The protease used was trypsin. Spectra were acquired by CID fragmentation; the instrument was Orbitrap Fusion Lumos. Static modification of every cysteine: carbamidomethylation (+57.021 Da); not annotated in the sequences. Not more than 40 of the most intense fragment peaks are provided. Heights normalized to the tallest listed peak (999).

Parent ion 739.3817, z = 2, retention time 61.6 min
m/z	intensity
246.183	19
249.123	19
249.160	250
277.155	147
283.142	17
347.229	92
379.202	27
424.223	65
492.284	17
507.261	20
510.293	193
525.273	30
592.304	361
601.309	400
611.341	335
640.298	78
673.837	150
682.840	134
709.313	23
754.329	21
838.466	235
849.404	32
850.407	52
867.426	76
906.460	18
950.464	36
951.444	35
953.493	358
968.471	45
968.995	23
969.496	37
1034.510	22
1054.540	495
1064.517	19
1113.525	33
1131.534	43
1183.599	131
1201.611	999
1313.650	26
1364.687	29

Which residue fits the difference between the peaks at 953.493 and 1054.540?
The peaks are 101.047 apart, matching threonine (T) with residue mass 101.048.

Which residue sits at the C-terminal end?
The residue is lysine (K).

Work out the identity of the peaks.
246.183 = y2, 249.123 = FT internal, 249.160 = a2, 277.155 = b2, 347.229 = y3, 424.223 = b3, 492.284 = y4-H2O, 507.261 = b4-H2O, 510.293 = y4, 525.273 = b4, 592.304 = y10-H2O^2+, 601.309 = y10^2+, 611.341 = y5, 640.298 = b5, 673.837 = y11-H2O^2+, 682.840 = y11^2+, 838.466 = y7, 850.407 = b7-NH3, 867.426 = b7, 950.464 = b8-H2O, 951.444 = b8-NH3, 953.493 = y8, 968.471 = b8, 1054.540 = y9, 1113.525 = b9-H2O, 1131.534 = b9, 1183.599 = y10-H2O, 1201.611 = y10, 1313.650 = b11-H2O

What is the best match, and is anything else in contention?
IYFTDNITYTVK
Probability correct: 99%

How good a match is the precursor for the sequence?
A theoretical m/z of 739.3823 puts the error at -0.8 ppm.

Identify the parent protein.
Merozoite surface protein MSA180 (PF3D7_1014100, Q8IJQ4), residues 1157 to 1168.

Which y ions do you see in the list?
y2, y3, y4, y5, y7, y8, y9, y10 and y11.

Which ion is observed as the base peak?
m/z 1201.611 = y10; the last 10 residues (FTDNITYTVK), charge 1+.